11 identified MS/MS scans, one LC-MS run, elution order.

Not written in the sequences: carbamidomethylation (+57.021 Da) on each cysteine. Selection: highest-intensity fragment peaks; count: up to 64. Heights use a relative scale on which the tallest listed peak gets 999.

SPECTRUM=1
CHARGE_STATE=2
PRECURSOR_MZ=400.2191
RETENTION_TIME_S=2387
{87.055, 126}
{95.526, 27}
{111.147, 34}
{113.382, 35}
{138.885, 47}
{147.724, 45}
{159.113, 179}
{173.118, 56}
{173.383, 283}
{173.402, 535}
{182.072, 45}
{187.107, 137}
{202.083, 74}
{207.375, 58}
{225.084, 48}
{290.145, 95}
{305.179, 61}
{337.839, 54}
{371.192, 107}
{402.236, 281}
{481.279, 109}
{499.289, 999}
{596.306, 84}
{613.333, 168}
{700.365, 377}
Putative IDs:
1) VSNPPGTK - almost certain
Theoretical neutral mass: 798.4236 Da
Matched intensity: 62%
Assignments:
ion	m/z
y5	499.289
y7	700.365
y4	402.236
a2	159.113
y6	613.333
b2	187.107
immonium N	87.055
y5-H2O	481.279
y6-NH3	596.306
int. SN	202.083

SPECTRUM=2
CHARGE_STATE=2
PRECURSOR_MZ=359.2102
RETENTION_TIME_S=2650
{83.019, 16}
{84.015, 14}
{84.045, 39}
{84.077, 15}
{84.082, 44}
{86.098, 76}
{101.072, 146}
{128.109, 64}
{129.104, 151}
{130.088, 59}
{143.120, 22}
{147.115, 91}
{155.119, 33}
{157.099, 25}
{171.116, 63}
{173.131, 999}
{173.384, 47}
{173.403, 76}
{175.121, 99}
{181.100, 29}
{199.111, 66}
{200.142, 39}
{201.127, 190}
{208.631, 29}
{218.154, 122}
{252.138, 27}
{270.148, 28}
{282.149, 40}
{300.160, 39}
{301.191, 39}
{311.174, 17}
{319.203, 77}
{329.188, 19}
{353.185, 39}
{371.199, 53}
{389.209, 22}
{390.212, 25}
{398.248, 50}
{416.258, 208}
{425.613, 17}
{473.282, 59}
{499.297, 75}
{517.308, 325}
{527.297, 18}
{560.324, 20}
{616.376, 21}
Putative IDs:
1) TVTPTAK - almost certain
Theoretical neutral mass: 716.4069 Da
Matched intensity: 76%
Assignments:
ion	m/z
a2	173.131
y5	517.308
y4	416.258
b2	201.127
y1-H2O	129.104
y2	218.154
y1	147.115
y3	319.203
y5-H2O	499.297
int. TP	199.111
int. TP-CO	171.116
y1-NH3	130.088
int. TPTA	371.199
y4-H2O	398.248
immonium K-NH3	84.082
int. TPT-H2O	282.149
y2-H2O	200.142
int. TPT	300.160
y3-H2O	301.191
int. TP-H2O	181.100
y4++	208.631
int. PTA	270.148
int. PTA-H2O	252.138
y6	616.376

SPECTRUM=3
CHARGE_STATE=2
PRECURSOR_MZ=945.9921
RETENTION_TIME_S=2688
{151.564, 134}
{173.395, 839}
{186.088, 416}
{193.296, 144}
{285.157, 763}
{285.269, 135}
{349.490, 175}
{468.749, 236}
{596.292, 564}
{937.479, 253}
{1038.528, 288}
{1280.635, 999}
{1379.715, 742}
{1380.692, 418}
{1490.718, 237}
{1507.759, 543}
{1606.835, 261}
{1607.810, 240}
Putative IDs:
1) GQVVQVNQTELVSSSSTK - highly likely
Theoretical neutral mass: 1889.9694 Da
Matched intensity: 69%
Assignments:
ion	m/z
y12	1280.635
b3	285.157
y13	1379.715
y6	596.292
y14	1507.759
b2	186.088
y10	1038.528
y15	1606.835
y9	937.479
y14-NH3	1490.718

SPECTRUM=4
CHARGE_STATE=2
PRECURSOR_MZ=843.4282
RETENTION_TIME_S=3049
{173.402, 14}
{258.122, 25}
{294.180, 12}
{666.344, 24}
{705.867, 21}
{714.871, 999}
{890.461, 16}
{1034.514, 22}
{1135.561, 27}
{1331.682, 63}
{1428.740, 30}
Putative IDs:
1) AWPPVTGSPTVSGGASSK - highly likely
Theoretical neutral mass: 1684.8420 Da
Matched intensity: 99%
Assignments:
ion	m/z
y16++	714.871
y15	1331.682
y16	1428.740
y13	1135.561
b2	258.122
y15++	666.344
y12	1034.514
y16-H2O++	705.867
y10	890.461
int. PPV	294.180

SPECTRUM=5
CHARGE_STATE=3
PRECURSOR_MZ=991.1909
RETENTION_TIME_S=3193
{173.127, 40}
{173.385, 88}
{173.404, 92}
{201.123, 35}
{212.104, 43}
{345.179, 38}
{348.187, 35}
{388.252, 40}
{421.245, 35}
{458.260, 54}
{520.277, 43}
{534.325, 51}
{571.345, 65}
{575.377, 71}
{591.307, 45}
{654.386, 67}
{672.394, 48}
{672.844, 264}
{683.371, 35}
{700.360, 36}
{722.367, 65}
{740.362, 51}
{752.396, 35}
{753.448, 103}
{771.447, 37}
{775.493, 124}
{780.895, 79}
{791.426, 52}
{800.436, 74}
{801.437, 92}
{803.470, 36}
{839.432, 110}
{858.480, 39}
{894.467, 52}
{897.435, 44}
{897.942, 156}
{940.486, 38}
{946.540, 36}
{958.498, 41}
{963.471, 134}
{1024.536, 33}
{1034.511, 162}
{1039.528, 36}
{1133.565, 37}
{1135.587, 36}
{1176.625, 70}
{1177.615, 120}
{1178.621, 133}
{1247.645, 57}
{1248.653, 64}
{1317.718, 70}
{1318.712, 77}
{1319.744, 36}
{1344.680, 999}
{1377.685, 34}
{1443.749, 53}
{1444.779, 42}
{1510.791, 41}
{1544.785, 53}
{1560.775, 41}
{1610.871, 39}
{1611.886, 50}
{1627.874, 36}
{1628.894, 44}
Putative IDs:
1) GSTVILTVSSGPSQLTVPNVAGDSLATASNK - almost certain
Theoretical neutral mass: 2970.5510 Da
Matched intensity: 56%
Assignments:
ion	m/z
y14	1344.680
y14++	672.844
y11	1034.511
y10	963.471
b8-H2O	753.448
b7-H2O	654.386
y15++	722.367
b6	571.345
y26-H2O++	1248.653
y13	1247.645
b5	458.260
y15	1443.749
y16	1544.785
y8	791.426
b17-NH3 13C	1611.886
b7	672.394
y6	591.307
int. PN	212.104
y5	520.277
b16-H2O	1510.791
int. TV-CO	173.127
b17-NH3	1610.871
b9	858.480
b4	345.179
b8	771.447
y12	1133.565
b17	1627.874
y3	348.187
int. TV	201.123

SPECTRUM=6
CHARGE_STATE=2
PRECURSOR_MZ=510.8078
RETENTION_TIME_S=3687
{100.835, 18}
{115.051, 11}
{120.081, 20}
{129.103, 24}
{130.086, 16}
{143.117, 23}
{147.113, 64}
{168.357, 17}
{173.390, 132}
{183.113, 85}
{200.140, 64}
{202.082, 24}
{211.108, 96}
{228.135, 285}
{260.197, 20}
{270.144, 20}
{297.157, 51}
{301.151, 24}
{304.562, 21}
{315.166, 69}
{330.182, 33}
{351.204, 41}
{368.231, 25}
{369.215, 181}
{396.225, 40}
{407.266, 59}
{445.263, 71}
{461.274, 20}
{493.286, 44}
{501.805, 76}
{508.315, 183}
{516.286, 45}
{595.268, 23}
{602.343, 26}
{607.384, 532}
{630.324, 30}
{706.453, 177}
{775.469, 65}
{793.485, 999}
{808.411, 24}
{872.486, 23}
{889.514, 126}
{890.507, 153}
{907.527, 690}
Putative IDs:
1) INSVVTFLK - almost certain
Theoretical neutral mass: 1019.6015 Da
Matched intensity: 83%
Assignments:
ion	m/z
y7	793.485
y8	907.527
y5	607.384
b2	228.135
y4	508.315
y6	706.453
y8-NH3	890.507
y8-H2O	889.514
b2-NH3	211.108
p-H2O++	501.805
y8-H2O++	445.263
b3	315.166
y7-H2O	775.469
a2	200.140
y1	147.113
y3	407.266
b3-H2O	297.157
b4-H2O	396.225
int. NSV	301.151
int. NS	202.082
y1-H2O	129.103
y2	260.197
int. VTFL	461.274
immonium F	120.081
y1-NH3	130.086

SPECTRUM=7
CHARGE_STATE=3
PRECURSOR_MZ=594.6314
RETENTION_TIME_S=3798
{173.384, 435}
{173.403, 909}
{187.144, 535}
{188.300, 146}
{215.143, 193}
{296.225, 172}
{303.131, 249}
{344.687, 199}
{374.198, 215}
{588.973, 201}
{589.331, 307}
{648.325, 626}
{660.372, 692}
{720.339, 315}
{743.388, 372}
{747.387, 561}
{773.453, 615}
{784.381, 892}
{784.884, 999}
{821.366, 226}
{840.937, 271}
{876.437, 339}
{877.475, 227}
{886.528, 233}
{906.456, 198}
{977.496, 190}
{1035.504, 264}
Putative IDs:
1) TLKEGVDYEVDEEKK - highly likely
Theoretical neutral mass: 1780.8731 Da
Matched intensity: 52%
Assignments:
ion	m/z
y13++ 13C	784.884
y13++	784.381
y5	648.325
y6	747.387
a2	187.144
b7	743.388
y7	876.437
y12++	720.339
b9	1035.504
y6++	374.198
b8	906.456
b2	215.143

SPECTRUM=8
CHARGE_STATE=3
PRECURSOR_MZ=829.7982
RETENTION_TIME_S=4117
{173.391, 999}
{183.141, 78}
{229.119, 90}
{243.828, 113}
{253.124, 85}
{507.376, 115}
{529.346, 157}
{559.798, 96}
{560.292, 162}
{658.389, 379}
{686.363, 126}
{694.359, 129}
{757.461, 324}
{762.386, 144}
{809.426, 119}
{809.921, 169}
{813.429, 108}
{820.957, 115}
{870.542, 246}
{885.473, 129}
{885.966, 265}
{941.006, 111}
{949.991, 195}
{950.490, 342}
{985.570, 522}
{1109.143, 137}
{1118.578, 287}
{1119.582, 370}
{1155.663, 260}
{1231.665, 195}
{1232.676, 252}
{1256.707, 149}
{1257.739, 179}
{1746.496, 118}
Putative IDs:
1) LQVEHPITEAITGLDLVELQLR - highly likely
Theoretical neutral mass: 2486.3744 Da
Matched intensity: 50%
Assignments:
ion	m/z
y8	985.570
y5	658.389
b10 13C	1119.582
y6	757.461
b10	1118.578
y10	1155.663
b11 13C	1232.676
y7	870.542
b11	1231.665
b15++ 13C	809.921
y4	529.346
y11	1256.707
b6-H2O	686.363
b15++	809.426
b10++	559.798

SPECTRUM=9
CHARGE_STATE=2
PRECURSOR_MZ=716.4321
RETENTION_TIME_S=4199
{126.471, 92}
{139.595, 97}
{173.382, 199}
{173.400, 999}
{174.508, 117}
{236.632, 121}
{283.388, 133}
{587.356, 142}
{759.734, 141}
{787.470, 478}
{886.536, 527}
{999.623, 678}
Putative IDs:
1) YGLVLVSIADLIR - highly likely
Theoretical neutral mass: 1430.8497 Da
Matched intensity: 49%
Assignments:
ion	m/z
y9	999.623
y8	886.536
y7	787.470
y5	587.356

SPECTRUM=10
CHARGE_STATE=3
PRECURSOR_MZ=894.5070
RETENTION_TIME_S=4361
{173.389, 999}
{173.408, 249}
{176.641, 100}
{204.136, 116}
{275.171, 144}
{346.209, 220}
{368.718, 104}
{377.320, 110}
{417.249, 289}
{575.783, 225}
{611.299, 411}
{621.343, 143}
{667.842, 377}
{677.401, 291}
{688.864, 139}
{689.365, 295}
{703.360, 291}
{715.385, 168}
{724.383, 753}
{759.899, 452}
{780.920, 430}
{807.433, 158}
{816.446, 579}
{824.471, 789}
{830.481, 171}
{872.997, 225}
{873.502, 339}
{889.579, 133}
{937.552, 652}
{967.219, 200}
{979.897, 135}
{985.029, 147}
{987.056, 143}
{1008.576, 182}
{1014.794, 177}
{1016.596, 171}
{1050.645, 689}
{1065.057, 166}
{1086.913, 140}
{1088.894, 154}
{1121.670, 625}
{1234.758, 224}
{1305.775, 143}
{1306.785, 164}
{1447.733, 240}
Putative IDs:
1) ILPGAHQLSTGTAEAIALLFFLAAAGK - highly likely
Theoretical neutral mass: 2680.4952 Da
Matched intensity: 58%
Assignments:
ion	m/z
y8	824.471
b15++	724.383
y10	1050.645
y9	937.552
y11	1121.670
b17++	816.446
b16++	780.920
b18++ 13C	873.502
y7	677.401
y5	417.249
b15	1447.733
b18++	872.997
y12	1234.758
y4	346.209
b8	830.481
b15-H2O++	715.385
y13 13C	1306.785
y8-NH3	807.433
y3	275.171
y13	1305.775
b14++	688.864
y2	204.136

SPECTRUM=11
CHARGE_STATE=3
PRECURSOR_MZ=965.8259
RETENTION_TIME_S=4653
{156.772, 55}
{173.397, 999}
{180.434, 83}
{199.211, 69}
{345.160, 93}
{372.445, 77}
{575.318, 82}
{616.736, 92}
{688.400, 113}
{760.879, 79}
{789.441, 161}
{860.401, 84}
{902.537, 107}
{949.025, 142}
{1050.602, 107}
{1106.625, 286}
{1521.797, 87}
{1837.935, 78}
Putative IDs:
1) SAWMIAAELASMLGDELGFLTLADITR - highly likely
Theoretical neutral mass: 2894.4558 Da
Matched intensity: 33%
Assignments:
ion	m/z
y10	1106.625
y7	789.441
y6	688.400
y8	902.537
b3	345.160
b8	860.401
y5	575.318

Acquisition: The biological material was derived from Ferrimicrobium acidiphilum DSM 19497. Cleaved with trypsin. For these measurements the instrument was Orbitrap Fusion and fragmentation was done by HCD.